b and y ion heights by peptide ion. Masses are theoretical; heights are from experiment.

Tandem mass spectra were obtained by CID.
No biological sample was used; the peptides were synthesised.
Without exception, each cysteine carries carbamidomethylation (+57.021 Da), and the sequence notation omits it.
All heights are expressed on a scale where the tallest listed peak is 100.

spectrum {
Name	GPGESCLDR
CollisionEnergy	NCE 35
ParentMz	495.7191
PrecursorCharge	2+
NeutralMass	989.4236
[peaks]
650.293 100 (y(5))
836.357 39 (y(7))
467.208 35 (y(8)^2+)
341.146 33 (b(4))
563.261 25 (y(4))
816.319 21 (b(8))
175.119 18 (y(1))
403.230 12 (y(3))
290.146 11 (y(2))
779.335 11 (y(6))
155.081 8 (b(2))
418.682 7 (y(7)^2+)
212.103 7 (b(3))
588.208 6 (b(6))
428.178 5 (b(5))
701.292 4 (b(7))
390.171 3 (y(6)^2+)
325.650 2 (y(5)^2+)
282.134 1 (y(4)^2+)
933.409 1 (y(8))
}

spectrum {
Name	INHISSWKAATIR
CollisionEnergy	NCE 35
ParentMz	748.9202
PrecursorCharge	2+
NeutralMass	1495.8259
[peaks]
1019.563 100 (y(9))
635.357 66 (y(11)^2+)
365.193 30 (b(3))
565.309 26 (b(5))
531.325 24 (y(5))
1132.647 22 (y(10))
692.378 22 (y(12)^2+)
932.531 21 (y(8))
659.420 19 (y(6))
845.499 16 (y(7))
478.277 15 (b(4))
460.288 13 (y(4))
1322.722 10 (b(12))
389.251 7 (y(3))
838.421 6 (b(7))
966.516 4 (b(8))
605.322 4 (b(11)^2+)
510.285 4 (y(9)^2+)
288.203 4 (y(2))
1108.590 4 (b(10))
483.761 3 (b(8)^2+)
423.253 3 (y(7)^2+)
1037.553 3 (b(9))
1209.637 3 (b(11))
330.214 2 (y(6)^2+)
519.280 2 (b(9)^2+)
466.769 2 (y(8)^2+)
1269.706 2 (y(11))
228.134 1 (b(2))
}

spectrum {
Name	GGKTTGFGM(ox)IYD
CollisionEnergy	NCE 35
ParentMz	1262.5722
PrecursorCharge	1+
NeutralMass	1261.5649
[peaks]
1129.535 100 (b(11))
966.471 43 (b(10))
1148.529 15 (y(10))
818.339 15 (y(7))
853.387 13 (b(9))
649.330 12 (b(7))
919.387 12 (y(8))
706.352 7 (b(8))
1020.434 6 (y(9))
614.249 4 (y(5))
502.262 4 (b(6))
761.317 3 (y(6))
1205.551 1 (y(11))
445.241 1 (b(5))
557.228 1 (y(4))
}

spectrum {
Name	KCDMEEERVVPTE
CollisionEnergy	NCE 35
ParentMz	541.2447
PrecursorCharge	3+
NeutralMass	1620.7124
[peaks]
638.787 100 (b(10)^2+)
346.161 30 (y(3))
737.837 19 (b(12)^2+)
535.200 5 (b(4))
589.252 4 (b(9)^2+)
687.313 2 (b(11)^2+)
793.286 1 (b(6))
445.229 1 (y(4))
249.108 1 (y(2))
664.243 1 (b(5))
397.146 1 (b(6)^2+)
747.316 1 (y(12)^2+)
404.160 1 (b(3))
461.668 1 (b(7)^2+)
332.625 1 (b(5)^2+)
415.224 1 (y(7)^2+)
922.328 1 (b(7))
609.787 1 (y(10)^2+)
289.133 1 (b(2))
667.301 1 (y(11)^2+)
829.441 1 (y(7))
268.104 1 (b(4)^2+)
700.399 1 (y(6))
539.718 1 (b(8)^2+)
1276.566 1 (b(10))
1218.567 1 (y(10))
1177.498 1 (b(9))
544.267 1 (y(9)^2+)
544.298 1 (y(5))
958.484 1 (y(8))
1087.527 1 (y(9))
}

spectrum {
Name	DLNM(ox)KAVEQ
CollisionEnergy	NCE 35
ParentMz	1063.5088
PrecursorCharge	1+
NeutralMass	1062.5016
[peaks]
917.440 100 (b(8))
788.397 75 (b(7))
689.329 40 (b(6))
948.482 30 (y(8))
490.197 14 (b(4))
835.398 13 (y(7))
618.292 12 (b(5))
574.320 9 (y(5))
721.355 6 (y(6))
343.161 3 (b(3))
446.225 2 (y(4))
375.187 1 (y(3))
}

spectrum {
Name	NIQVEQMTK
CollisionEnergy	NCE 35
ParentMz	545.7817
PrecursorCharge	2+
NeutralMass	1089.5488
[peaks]
863.429 100 (y(7))
735.371 32 (y(6))
636.302 24 (y(5))
228.134 21 (b(2))
356.193 15 (b(3))
455.261 13 (b(4))
488.760 11 (y(8)^2+)
432.218 10 (y(7)^2+)
944.451 10 (b(8))
507.260 8 (y(4))
379.201 6 (y(3))
843.403 5 (b(7))
584.304 5 (b(5))
248.160 4 (y(2))
712.362 3 (b(6))
976.513 1 (y(8))
}

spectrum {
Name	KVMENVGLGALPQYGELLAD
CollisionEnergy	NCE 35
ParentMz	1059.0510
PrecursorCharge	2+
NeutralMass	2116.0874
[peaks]
1112.613 100 (b(11))
1005.489 99 (y(9))
999.529 25 (b(10))
1118.573 20 (y(10))
957.014 20 (b(18)^2+)
871.471 19 (b(8))
900.472 14 (b(17)^2+)
1246.631 12 (y(12))
1416.737 10 (y(14))
701.365 9 (b(6))
1500.788 6 (b(14))
1337.725 6 (b(13))
928.492 5 (b(9))
780.377 4 (y(7))
843.930 4 (b(16)^2+)
758.387 3 (b(7))
1359.715 3 (y(13))
1686.852 3 (b(16))
1189.610 2 (y(11))
1515.805 1 (y(15))
602.297 1 (b(5))
617.314 1 (y(6))
908.436 1 (y(8))
1209.666 1 (b(12))
1799.936 1 (b(17))
488.254 1 (b(4))
1629.848 1 (y(16))
1557.809 1 (b(15))
1758.891 1 (y(17))
431.250 1 (y(4))
779.408 1 (b(15)^2+)
560.293 1 (y(5))
359.211 1 (b(3))
1889.931 1 (y(18))
669.366 1 (b(13)^2+)
750.898 1 (b(14)^2+)
318.166 1 (y(3))
500.268 1 (b(10)^2+)
1913.020 1 (b(18))
605.337 1 (b(12)^2+)
1984.057 1 (b(19))
}

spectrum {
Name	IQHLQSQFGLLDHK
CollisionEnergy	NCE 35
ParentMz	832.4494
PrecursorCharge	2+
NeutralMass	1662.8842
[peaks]
711.878 100 (y(12)^2+)
1380.727 51 (b(12))
1044.547 31 (y(9))
1172.606 24 (y(10))
759.397 22 (b(13)^2+)
1285.690 20 (y(11))
379.209 17 (b(3))
1265.700 16 (b(11))
284.172 15 (y(2))
982.510 15 (b(8))
620.352 13 (b(5))
1152.616 13 (b(10))
682.388 11 (y(6))
492.293 10 (b(4))
1422.749 10 (y(12))
707.383 10 (b(6))
775.907 10 (y(13)^2+)
512.283 5 (y(4))
643.349 5 (y(11)^2+)
1039.532 5 (b(9))
625.367 5 (y(5))
957.515 4 (y(8))
399.199 3 (y(3))
1517.786 3 (b(13))
690.867 2 (b(12)^2+)
418.225 1 (b(7)^2+)
633.354 1 (b(11)^2+)
520.270 1 (b(9)^2+)
415.232 1 (y(7)^2+)
479.261 1 (y(8)^2+)
242.150 1 (b(2))
}

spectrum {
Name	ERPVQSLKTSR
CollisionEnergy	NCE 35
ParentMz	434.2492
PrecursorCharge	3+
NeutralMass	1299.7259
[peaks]
491.294 100 (y(4))
363.199 95 (y(3))
508.298 39 (y(9)^2+)
697.363 31 (b(6))
691.410 31 (y(6))
810.447 26 (b(7))
482.272 23 (b(4))
610.331 19 (b(5))
604.378 19 (y(5))
346.208 16 (y(6)^2+)
286.151 13 (b(2))
349.185 13 (b(6)^2+)
305.669 11 (b(5)^2+)
302.692 10 (y(5)^2+)
246.150 10 (y(4)^2+)
410.238 9 (y(7)^2+)
262.151 9 (y(2))
383.204 8 (b(3))
175.119 7 (y(1))
520.298 4 (b(9)^2+)
819.468 4 (y(7))
563.814 3 (b(10)^2+)
459.772 3 (y(8)^2+)
405.727 2 (b(7)^2+)
241.640 1 (b(4)^2+)
586.349 1 (y(10)^2+)
469.775 1 (b(8)^2+)
938.542 1 (b(8))
182.103 1 (y(3)^2+)
918.537 1 (y(8))
1015.589 1 (y(9))
192.106 1 (b(3)^2+)
}